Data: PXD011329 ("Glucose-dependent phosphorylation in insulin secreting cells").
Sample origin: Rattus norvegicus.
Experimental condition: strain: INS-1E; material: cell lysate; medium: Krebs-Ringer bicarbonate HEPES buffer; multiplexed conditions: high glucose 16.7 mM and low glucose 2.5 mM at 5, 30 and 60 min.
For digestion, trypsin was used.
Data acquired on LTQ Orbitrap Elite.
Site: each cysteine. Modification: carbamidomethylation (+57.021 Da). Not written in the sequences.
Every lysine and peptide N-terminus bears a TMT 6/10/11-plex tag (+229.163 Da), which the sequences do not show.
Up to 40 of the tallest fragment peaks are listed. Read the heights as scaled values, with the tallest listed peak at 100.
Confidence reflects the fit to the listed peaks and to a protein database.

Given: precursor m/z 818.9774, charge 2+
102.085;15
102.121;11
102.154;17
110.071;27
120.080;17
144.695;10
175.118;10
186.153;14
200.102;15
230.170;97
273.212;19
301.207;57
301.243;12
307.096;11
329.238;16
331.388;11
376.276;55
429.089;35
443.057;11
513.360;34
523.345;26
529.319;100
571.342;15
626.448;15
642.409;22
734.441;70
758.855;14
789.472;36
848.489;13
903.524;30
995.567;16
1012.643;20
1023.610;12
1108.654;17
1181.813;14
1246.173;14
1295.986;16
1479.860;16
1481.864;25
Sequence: AIDLFNPNFK, 0.99
Theoretical neutral mass: 1635.9390 Da
Intensity explained: 55%
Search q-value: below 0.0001
From protein: Small ribosomal subunit protein mS23 (Mrps23, D3ZIN7)
Location: 84-93
Taxon: Rattus norvegicus
Neutral mass: 1635.940 Da
Stretches of unproven order: I2-D3, P7-N8
Peaks accounted for:
120.080	imm. F
230.170	intact tag
273.212	a_1
301.207	b_1
376.276	y_1
523.345	y_2
529.319	b_3
642.409	b_4
734.441	y_4
789.472	b_5
848.489	y_5
903.524	b_6